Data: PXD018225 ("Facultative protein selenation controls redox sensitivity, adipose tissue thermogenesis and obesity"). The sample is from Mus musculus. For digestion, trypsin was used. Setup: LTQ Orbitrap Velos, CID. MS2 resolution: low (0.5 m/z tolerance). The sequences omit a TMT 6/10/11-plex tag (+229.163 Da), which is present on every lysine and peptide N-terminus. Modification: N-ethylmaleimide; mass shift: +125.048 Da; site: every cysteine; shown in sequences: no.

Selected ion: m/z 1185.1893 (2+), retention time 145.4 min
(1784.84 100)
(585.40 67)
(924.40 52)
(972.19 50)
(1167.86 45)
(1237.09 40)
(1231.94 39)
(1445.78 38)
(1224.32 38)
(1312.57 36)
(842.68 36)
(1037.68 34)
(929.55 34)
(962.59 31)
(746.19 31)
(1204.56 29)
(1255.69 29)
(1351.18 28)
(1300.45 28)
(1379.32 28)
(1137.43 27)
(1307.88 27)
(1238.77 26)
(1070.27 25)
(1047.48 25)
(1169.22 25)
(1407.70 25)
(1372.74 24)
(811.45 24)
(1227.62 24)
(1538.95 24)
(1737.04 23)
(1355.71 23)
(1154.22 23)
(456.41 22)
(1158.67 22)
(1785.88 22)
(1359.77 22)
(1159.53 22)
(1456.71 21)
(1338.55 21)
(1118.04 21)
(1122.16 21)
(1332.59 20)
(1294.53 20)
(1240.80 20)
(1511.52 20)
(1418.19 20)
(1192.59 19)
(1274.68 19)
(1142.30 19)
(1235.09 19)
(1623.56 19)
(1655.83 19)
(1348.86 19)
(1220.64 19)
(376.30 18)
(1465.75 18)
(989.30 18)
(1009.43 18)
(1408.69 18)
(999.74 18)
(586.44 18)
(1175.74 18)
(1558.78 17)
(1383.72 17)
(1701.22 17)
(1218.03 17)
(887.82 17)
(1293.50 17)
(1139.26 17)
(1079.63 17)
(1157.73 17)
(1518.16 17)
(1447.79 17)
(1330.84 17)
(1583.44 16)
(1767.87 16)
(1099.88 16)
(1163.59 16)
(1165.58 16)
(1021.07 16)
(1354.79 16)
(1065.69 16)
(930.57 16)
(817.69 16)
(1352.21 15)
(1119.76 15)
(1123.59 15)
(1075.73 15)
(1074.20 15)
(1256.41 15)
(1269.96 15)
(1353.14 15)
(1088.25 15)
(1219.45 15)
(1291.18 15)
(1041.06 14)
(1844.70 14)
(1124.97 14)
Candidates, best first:
1) LLEPELLQEISEIEQK | 0.99
PTMs: only the fixed ones | Molecular formula: C101[13C]8H183N21[15N]2O34 | Share of listed intensity explained: 28% | Bond coverage: 11 of 15 | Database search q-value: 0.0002 | Protein: E3 ubiquitin-protein ligase DTX3L (Dtx3l, Q3UIR3) | Location: 391-406 | Neutral mass: 2368.364 Da | Residues the ladder does not order: L1-L2, P4-E5, S11-E12, E14-Q15
Fragment ions: 376.30 is y1 | 456.41 is b2 | 585.40 is b3 | 586.44 is b3 isotope | 746.19 is y4 | 811.45 is b5 | 924.40 is b6 | 962.59 is y6 | 1037.68 is b7 | 1075.73 is y7 | 1165.58 is b8 | 1204.56 is y8 | 1294.53 is b9 | 1332.59 is y9 | 1407.70 is b10 | 1408.69 is b10 isotope | 1445.78 is y10 | 1558.78 is y11 | 1737.04 is b13 | 1767.87 is y13-17 | 1784.84 is y13 | 1785.88 is y13 isotope